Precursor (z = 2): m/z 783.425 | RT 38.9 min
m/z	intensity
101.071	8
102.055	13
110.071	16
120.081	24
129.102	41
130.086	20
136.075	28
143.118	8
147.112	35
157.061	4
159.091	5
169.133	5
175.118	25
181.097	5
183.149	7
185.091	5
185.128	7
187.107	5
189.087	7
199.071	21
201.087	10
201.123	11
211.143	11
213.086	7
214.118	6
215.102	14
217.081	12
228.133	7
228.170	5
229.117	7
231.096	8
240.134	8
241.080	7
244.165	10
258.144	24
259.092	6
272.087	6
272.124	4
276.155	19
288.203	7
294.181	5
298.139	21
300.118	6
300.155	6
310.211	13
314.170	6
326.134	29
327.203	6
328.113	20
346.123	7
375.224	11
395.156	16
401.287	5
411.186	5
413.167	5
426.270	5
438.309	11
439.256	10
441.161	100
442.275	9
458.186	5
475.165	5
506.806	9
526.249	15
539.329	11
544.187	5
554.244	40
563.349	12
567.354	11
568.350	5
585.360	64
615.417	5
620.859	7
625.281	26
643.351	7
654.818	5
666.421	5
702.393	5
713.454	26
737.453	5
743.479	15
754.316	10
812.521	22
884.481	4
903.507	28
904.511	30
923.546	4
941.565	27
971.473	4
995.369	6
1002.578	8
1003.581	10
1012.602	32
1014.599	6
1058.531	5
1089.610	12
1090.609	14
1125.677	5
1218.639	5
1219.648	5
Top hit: (pyro)-QDVDLAEVKPLVEK
Assignment confidence: 0.99
Other possibilities: none
PTMs: cyclisation to pyroglutamate on the N-terminus
Matched intensity: 59%
Source protein: Protein NDRG1 (NDRG1, Q92597)
Position in protein: 6-19
Measured neutral mass: 1564.835 Da
Ions assigned:
* 101.07 = Imm-Q
* 102.06 = Imm-E
* 129.10 = y1-H2O
* 130.09 = y1-NH3
* 147.11 = y1
* 183.15 = int(PL-CO)
* 185.13 = int(LA)
* 187.11 = int(DV-CO)
* 199.07 = a2
* 201.09 = int(AE)
* 201.12 = int(DL-CO)
* 211.14 = int(PL)
* 215.10 = int(DV)
* 228.17 = int(VK)
* 229.12 = int(DL)
* 258.14 = y2-H2O
* 276.16 = y2
* 298.14 = a3
* 300.16 = int(DLA)
* 310.21 = int(PLV)
* 314.17 = int(LAE)
* 326.13 = b3
* 375.22 = y3
* 413.17 = a4
* 438.31 = int(VKPL)
* 439.26 = int(PLVE)
* 441.16 = b4
* 506.81 = y9++
* 526.25 = a5
* 554.24 = b5
* 563.35 = y10++
* 567.35 = y5-H2O
* 585.36 = y5
* 620.86 = y11++
* 625.28 = b6
* 713.45 = y6
* 812.52 = y7
* 923.55 = y8-H2O
* 941.57 = y8
* 1012.60 = y9
* 1125.68 = y10

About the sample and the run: This sample is of Homo sapiens origin. Conditions of this sample: run type: fraction series; strain: HCCLM3; material: cells; health: hepatocellular carcinoma; method: Q Exactive, data-dependent LC-MS/MS. Peptide fragmentation: HCD.